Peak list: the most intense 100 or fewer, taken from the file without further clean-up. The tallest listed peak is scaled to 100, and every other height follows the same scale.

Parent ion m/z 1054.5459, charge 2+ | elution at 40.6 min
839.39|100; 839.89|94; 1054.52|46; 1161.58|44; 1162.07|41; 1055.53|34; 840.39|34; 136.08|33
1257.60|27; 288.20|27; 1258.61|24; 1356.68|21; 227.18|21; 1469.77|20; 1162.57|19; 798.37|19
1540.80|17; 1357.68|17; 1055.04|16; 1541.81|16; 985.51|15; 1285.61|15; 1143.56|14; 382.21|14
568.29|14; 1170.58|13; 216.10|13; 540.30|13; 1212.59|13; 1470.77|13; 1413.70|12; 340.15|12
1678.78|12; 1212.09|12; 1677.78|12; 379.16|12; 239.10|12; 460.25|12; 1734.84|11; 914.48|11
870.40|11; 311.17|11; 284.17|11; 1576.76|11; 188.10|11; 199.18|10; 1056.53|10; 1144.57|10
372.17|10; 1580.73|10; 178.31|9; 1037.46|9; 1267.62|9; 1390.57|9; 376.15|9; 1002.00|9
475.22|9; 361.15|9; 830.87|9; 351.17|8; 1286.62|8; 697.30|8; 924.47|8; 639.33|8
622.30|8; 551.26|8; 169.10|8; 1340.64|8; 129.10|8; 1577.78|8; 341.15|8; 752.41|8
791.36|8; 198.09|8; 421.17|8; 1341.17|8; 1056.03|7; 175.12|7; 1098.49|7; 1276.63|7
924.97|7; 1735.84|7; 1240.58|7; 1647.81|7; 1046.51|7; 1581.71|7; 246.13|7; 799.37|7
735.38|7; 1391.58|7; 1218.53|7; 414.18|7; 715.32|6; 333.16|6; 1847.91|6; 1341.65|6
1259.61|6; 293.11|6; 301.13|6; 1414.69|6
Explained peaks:
ion	m/z
y12+	1257.60
y12+ M+1	1258.61
y13+	1356.68
y14+	1469.77
y15+	1540.80
y13+ M+1	1357.68
y15+ M+1	1541.81
y11+	1143.56
b4+	382.21
b5+	568.29
a5+	540.30
y14+ M+1	1470.77
y2+	284.17
y11+ M+1	1144.57
b6+	639.33
b6-NH3+	622.30
b5-NH3+	551.26
b2+	169.10
y1-H2O+	129.10
b7+	752.41
y12-NH3+	1240.58
y14++	735.38
y12+ M+2	1259.61
Ranked matches:
  APVNWALVNGETETGATLHK, high
Calculated mass: 2107.0698 Da | Measured neutral mass: 2107.077 Da

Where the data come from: Enzyme: trypsin. Recorded with HCD fragmentation (instrument: Orbitrap Fusion Lumos).